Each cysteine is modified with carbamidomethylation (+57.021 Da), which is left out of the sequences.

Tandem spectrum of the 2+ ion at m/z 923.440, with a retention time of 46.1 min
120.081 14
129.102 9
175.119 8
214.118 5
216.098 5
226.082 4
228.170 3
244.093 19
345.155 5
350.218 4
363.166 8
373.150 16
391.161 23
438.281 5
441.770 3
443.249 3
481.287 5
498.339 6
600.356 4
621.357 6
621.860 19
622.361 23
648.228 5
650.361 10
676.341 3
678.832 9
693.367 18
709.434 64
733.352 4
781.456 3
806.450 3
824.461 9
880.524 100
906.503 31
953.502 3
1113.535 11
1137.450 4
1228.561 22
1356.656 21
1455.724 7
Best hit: [Acetyl]-NSFVKDCEDPNPLIR
Probability: 0.99
Mods: acetylation on the N-terminus; Molecular formula: C79H124N22O27S; Protein: AP-2 complex subunit beta (AP2B1, P63010); Location: 89-103; Neutral mass: 1844.865 Da; Order taken from the database: N1-S2, P10-N11, P12-I14
Marked peaks:
175.119: y1 +R
498.339: y4 +PLI
709.434: y6 +PN
824.461: y7 +D
953.502: y8 +E
1113.535: y9 +C
1228.561: y10 +D
1356.656: y11 +K
678.832: y11^2+
1455.724: y12 +V
244.093: b2 +[Acetyl]-NS
391.161: b3 +F
733.352: b6 +VKD
1137.450: b9 +CED
806.450: y7-18
226.082: b2-18
373.150: b3-18
216.098: a2
363.166: a3
228.170: int VK
120.081: immonium F

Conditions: The sample was sourced from Homo sapiens. The sample: clinical group: histologically normal; time: adult; material: natural killer cells; extract: basic reversed-phase peptide fractionation; method: basic reversed-phase fractionation, LTQ Orbitrap Elite; fraction: 25. Fragmentation technique: HCD.